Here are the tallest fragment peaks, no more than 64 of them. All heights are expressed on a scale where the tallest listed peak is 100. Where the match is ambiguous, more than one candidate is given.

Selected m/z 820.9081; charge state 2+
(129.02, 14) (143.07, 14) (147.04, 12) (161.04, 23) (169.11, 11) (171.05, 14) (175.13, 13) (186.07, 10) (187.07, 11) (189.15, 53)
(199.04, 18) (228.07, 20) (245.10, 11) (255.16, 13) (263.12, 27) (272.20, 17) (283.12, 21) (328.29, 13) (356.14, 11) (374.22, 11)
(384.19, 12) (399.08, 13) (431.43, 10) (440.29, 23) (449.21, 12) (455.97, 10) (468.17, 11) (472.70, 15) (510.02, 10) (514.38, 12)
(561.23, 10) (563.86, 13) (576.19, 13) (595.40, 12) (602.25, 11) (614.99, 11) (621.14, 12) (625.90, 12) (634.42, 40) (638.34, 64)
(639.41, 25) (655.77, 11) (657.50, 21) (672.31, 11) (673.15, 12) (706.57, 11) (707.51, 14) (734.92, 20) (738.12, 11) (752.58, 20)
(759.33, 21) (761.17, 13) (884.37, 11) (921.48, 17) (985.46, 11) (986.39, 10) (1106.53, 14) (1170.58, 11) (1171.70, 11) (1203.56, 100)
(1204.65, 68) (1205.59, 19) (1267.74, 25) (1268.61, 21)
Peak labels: 175.13 = y1 | 272.20 = y2 | 440.29 = y4 | 638.34 = y6 | 884.37 = y8 | 1170.58 = y11 | 1267.74 = y12 | 634.42 = y12++ | 189.15 = b2 | 374.22 = b4 | 255.16 = y2-NH3 | 171.05 = b2-H2O | 228.07 = b3-H2O | 356.14 = b4-H2O | 161.04 = a2 | 985.46 = y9 or b10-H2O | 639.41 = y6 isotope | 1268.61 = y12 isotope
Peptide call: STGQPGQTM[Oxidation]VPTPAPR [0.99]
Protein: EH domain-binding protein 1-like protein 1 (Ehbp1l1, Q99MS7); Protein's organism: Mus musculus; Precursor neutral mass: 1639.802 Da; Residues the ladder does not order: S1-T2, G3-Q4, G6-T8, M9-V10, P11-T12, P13-A14

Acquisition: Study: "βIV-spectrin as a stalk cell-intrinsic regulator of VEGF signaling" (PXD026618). Taxonomy: Mus musculus. Experimental condition: material: endothelial cells. Mass spectrometer used: Orbitrap Fusion Lumos. The fragment scans are low resolution (about ±0.5 m/z).